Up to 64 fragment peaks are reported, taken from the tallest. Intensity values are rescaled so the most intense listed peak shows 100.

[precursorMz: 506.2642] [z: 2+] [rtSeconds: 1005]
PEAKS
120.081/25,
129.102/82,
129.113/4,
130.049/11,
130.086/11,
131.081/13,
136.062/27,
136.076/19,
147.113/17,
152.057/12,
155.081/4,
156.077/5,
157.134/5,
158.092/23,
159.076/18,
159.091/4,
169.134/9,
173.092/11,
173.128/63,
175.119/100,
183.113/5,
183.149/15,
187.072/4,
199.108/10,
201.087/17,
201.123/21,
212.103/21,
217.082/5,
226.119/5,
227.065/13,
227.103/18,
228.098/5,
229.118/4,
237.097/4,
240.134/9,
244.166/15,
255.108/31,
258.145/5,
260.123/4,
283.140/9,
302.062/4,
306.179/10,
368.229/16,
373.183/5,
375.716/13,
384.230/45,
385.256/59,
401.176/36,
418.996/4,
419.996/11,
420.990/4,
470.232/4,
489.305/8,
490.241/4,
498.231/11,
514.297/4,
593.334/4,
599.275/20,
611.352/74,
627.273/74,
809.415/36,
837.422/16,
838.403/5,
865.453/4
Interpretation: (ac)-SDRPEPLR, high, 99%
Theoretical neutral mass: 1010.5145 Da
Error: -0.7 ppm
Stretches of unproven order: P6-L7
Explained peaks:
129.113  Imm-R
130.049  b1
158.092  y1-17
175.119  y1
199.108  int(PE-28)
217.082  a2
227.065  b2-18
227.103  int(PE)
306.179  y5^2
368.229  y3-17
373.183  a3
375.716  y6-17^2
384.230  y6^2
385.256  y3
401.176  b3
470.232  a4
498.231  b4
514.297  y4
593.334  y5-18
599.275  a5
611.352  y5
627.273  b5
865.453  y7-17

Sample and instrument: The sample: organism: Alternaria alternata; material: resting conidia. Digestion of the proteins employed trypsin. The mass spectrometer used for acquisition was Q Exactive.